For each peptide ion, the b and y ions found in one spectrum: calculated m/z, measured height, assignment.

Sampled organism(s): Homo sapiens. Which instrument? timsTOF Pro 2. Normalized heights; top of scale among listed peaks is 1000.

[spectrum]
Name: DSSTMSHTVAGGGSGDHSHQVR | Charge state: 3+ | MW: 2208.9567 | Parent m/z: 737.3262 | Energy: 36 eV
mass/charge	norm. int.	assignment
382.202	837	y6++
468.226	550	y8++
539.305	287	y4
540.253	483	y10++
568.763	455	y11++
597.274	1000	y12++
609.218	479	b6
626.337	364	y5
632.792	517	y13++
732.851	426	y15++
746.277	249	b7
763.396	373	y6
801.380	344	y16++
847.325	215	b8
878.423	335	y7
910.416	555	y18++
1004.456	794	y20++
1018.430	641	b21++
1022.476	167	y9
1136.519	330	y11
1193.541	191	y12
1264.578	732	y13

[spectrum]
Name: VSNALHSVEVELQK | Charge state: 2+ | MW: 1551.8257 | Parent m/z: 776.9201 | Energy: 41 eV
mass/charge	norm. int.	assignment
485.272	793	b5
616.366	281	y5
622.331	1000	b6
709.363	296	b7
931.509	424	y8
937.474	591	b9
1036.542	409	b10
1068.568	537	y9
1278.669	325	b12

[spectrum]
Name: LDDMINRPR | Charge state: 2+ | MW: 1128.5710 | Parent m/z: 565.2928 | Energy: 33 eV
mass/charge	norm. int.	assignment
272.172	728	y2
344.145	323	b3
428.273	1000	y3
475.186	226	b4
542.316	220	y4
588.270	615	b5
655.400	754	y5
786.440	374	y6
858.414	441	b7
901.467	395	y7
955.467	482	b8
1016.494	251	y8

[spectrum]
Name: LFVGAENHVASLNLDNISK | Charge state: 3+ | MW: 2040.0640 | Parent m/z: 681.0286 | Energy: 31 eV
mass/charge	norm. int.	assignment
261.160	542	b2
434.719	585	b8++
576.299	319	y5
655.857	458	y12++
689.383	186	y6
777.400	564	y14++
803.426	1000	y7
841.429	984	y16++
868.431	479	b8
890.963	638	y17++
964.497	553	y18++
1003.542	287	y9
1074.579	213	y10

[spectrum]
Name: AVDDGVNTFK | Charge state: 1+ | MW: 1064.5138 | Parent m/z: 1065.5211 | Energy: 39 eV
mass/charge	norm. int.	assignment
458.188	646	b5
557.257	469	b6
665.362	560	y6
671.299	1000	b7
780.389	383	y7
895.416	823	y8
919.416	577	b9

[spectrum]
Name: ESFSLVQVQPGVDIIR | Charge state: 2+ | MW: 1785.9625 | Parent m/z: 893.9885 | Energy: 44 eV
mass/charge	norm. int.	assignment
288.203	208	y2
364.150	190	b3
401.287	227	y3
451.182	259	b4
516.314	196	y4
564.266	190	b5
615.382	18	y5
663.335	490	b6
769.457	1000	y7
791.393	204	b7
890.462	149	b8
897.515	522	y8
996.584	280	y9
1018.520	65	b9
1124.642	369	y10
1223.711	173	y11
1423.827	184	y13

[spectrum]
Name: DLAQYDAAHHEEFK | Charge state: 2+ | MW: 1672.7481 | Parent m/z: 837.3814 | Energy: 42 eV
mass/charge	norm. int.	assignment
300.155	1000	b3
428.214	543	b4
552.266	437	y4
591.277	508	b5
689.325	360	y5
706.304	751	b6
777.341	498	b7
826.384	472	y6
848.378	310	b8
897.421	848	y7
968.458	142	y8
985.437	695	b9
1083.485	360	y9
1122.496	152	b10
1246.549	548	y10
1374.607	46	y11
1445.644	360	y12

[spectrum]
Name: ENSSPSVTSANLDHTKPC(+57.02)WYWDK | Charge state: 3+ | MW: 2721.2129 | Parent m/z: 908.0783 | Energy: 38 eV
mass/charge	norm. int.	assignment
244.093	1000	b2
331.125	663	b3
611.282	521	y4
701.310	288	b7
802.358	589	b8
824.882	638	y12++
960.939	711	y15++
1011.462	767	y16++
1054.445	233	y7
1060.997	613	y17++
1153.039	822	y19++
1196.555	675	y20++
1302.581	558	b13

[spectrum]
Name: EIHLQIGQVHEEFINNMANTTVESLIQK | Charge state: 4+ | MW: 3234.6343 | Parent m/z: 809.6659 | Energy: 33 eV
mass/charge	norm. int.	assignment
380.193	224	b3
408.745	472	y7++
509.788	1000	b9++
566.814	589	y10++
588.372	355	y5
602.333	645	y11++
621.336	304	b5
707.360	593	b12++
717.414	341	y6
734.420	411	b6
780.894	280	b13++
781.896	271	y14++
791.441	369	b7
816.483	696	y7
837.436	467	b14++
838.438	580	y15++
894.457	491	b15++
917.530	505	y8
919.500	425	b8
951.479	547	b16++
1016.999	388	b17++
1018.568	103	b9
1018.578	341	y9
1052.518	393	b18++
1109.539	804	b19++
1132.621	355	y10
1203.658	164	y11

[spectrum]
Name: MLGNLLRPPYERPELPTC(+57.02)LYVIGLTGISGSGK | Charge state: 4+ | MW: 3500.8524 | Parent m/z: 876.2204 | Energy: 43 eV
mass/charge	norm. int.	assignment
302.153	467	b3
348.188	649	y4
435.220	817	y5
548.304	635	y6
605.325	525	y7
706.373	745	y8
819.457	686	y9
876.479	547	y10
989.533	643	b17++
989.563	679	y11
1069.548	1000	b18++
1126.090	584	b19++
1398.751	562	b24++

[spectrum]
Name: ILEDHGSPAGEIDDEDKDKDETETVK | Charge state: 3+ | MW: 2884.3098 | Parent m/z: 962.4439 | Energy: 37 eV
mass/charge	norm. int.	assignment
608.304	475	b5
752.357	894	b7
821.389	976	y7
847.363	697	b16++
911.411	1000	b17++
1106.511	672	b11
1111.003	705	y20++
1155.006	820	b21++
1208.043	910	y22++
1449.649	451	b14

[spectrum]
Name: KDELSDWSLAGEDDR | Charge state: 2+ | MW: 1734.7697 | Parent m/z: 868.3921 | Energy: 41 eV
mass/charge	norm. int.	assignment
373.172	968	b3
405.173	848	y3
486.256	400	b4
573.288	1000	b5
591.237	880	y5
662.274	864	y6
688.315	808	b6
862.390	792	y8
874.394	512	b7
961.426	472	b8
1048.469	904	y9
1074.510	448	b9
1145.547	528	b10
1163.496	536	y10
1250.528	696	y11
1363.612	408	y12